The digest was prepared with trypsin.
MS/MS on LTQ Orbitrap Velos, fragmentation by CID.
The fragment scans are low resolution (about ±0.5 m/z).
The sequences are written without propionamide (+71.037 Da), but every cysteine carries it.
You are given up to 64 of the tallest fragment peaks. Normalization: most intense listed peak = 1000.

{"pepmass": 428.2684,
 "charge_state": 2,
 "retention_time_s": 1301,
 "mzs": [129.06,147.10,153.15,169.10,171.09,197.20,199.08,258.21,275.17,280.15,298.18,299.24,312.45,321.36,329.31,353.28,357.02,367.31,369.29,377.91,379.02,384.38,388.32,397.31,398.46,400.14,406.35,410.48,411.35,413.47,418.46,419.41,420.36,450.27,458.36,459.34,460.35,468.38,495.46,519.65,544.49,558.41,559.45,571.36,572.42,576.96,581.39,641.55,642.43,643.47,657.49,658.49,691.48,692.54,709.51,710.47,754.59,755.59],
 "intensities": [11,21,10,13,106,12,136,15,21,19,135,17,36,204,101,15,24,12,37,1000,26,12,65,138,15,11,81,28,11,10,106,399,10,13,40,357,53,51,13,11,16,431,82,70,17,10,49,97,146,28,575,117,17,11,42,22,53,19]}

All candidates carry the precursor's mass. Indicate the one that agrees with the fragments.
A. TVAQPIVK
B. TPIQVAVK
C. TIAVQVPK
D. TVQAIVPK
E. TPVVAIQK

Answer: E
The b and y ions that match come to 5 for A, 9 for B, 6 for C, 6 for D and 16 for E.

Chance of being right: 99%
Fragment matches:
m/z 147.10: y1
m/z 171.09: a2
m/z 199.08: b2
m/z 275.17: y2
m/z 298.18: b3
m/z 329.31: y6²⁺
m/z 377.91: y7²⁺
m/z 388.32: y3
m/z 397.31: b4
m/z 398.46: b4+i
m/z 419.41: p-H2O²⁺
m/z 459.34: y4
m/z 460.35: y4+i
m/z 468.38: b5
m/z 558.41: y5
m/z 559.45: y5+i
m/z 581.39: b6
m/z 657.49: y6
m/z 658.49: y6+i
m/z 709.51: b7
m/z 710.47: b7+i
m/z 754.59: y7
m/z 755.59: y7+i